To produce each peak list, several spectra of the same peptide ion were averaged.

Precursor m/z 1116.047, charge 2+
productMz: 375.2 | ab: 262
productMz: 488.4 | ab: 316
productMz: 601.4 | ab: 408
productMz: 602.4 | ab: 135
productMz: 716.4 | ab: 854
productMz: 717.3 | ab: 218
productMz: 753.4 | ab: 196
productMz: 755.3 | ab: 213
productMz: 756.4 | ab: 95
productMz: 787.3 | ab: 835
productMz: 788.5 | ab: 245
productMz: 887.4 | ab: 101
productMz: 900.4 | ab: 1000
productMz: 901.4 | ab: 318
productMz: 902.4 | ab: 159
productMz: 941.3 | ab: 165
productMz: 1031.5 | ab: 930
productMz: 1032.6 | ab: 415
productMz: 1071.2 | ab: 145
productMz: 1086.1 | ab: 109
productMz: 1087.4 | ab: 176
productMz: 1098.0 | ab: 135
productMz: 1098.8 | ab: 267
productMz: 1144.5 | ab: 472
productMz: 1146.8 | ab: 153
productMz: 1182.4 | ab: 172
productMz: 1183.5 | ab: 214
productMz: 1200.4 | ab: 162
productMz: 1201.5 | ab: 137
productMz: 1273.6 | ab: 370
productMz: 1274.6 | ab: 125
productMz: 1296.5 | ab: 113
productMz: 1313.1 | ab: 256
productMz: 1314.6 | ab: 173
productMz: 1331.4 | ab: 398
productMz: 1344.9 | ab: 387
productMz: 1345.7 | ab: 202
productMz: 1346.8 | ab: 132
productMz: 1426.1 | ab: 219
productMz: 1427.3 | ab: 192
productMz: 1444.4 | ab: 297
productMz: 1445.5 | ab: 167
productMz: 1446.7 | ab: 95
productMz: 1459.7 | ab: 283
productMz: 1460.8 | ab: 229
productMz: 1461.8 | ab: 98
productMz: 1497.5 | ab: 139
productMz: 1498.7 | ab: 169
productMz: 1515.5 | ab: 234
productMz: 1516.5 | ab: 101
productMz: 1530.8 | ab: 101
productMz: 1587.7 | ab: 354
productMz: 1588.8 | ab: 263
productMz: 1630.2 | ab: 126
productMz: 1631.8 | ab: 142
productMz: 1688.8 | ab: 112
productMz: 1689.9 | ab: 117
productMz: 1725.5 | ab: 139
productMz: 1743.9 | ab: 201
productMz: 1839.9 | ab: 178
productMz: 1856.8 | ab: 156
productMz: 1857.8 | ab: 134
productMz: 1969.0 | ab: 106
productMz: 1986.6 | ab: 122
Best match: AVEENTGADAELMLADIIEAR
Probability correct: 99%
PTMs: none
Matched intensity: 79%
Source protein: Lipopolysaccharide assembly protein B (lapB, P0AB58)
Residues: 275-295
Protein's organism: Escherichia coli
Order not shown by the fragments: A1-N5, E19-R21
Peak annotations: 375.2 is y3+ | 488.4 is y4+ | 601.4 is y5+ | 716.4 is y6+ | 787.3 is y7+ | 900.4 is y8+ | 1031.5 is y9+ | 1144.5 is y10+ | 1273.6 is y11+ | 1344.9 is y12+ | 1459.7 is y13+ | 1530.8 is y14+ | 1587.7 is y15+ | 1688.8 is y16+ | 887.4 is b9+ | 1087.4 is b11+ | 1200.4 is b12+ | 1331.4 is b13+ | 1444.4 is b14+ | 1515.5 is b15+ | 1743.9 is b17+ | 1856.8 is b18+ | 755.3 is b8-NH3+ | 941.3 is b10-NH3+ | 1182.4 is b12-H2O+ | 1183.5 is b12-NH3+ | 1314.6 is b13-NH3+ | 1497.5 is b15-H2O+ | 1498.7 is b15-NH3+ | 1839.9 is b18-NH3+ | 602.4 is y5+ iso1 | 717.3 is y6+ iso1 | 756.4 is b8-NH3+ iso1 | 901.4 is y8+ iso1 | 1032.6 is y9+ iso1 | 1201.5 is b12+ iso1 | 1274.6 is y11+ iso1 | 1445.5 is b14+ iso1 | 1460.8 is y13+ iso1 | 1516.5 is b15+ iso1 | 1588.8 is y15+ iso1 | 1689.9 is y16+ iso1 | 1857.8 is b18+ iso1

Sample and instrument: Sample species: Escherichia coli. Note that fragmentation was by CID. Fragment masses are of low resolution, good to about 0.5 m/z.